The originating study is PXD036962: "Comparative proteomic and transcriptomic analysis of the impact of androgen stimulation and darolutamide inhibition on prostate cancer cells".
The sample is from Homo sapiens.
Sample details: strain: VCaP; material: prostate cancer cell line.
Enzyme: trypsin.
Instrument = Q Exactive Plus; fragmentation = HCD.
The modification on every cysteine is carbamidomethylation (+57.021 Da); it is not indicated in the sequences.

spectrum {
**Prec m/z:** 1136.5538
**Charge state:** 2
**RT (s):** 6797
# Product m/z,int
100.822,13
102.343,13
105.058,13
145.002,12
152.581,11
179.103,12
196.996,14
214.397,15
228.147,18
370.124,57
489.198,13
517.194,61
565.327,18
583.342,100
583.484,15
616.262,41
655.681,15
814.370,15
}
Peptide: (+27.99)-EDPFVFIPEDDPLFPPIEK
Certainty: weak, 40%
Precursor neutral mass: 2271.093 Da
Fragment assignments: y5 (583.342); b3 (370.124); b4 (517.194); b5 (616.262); y5-H2O (565.327); a4 (489.198)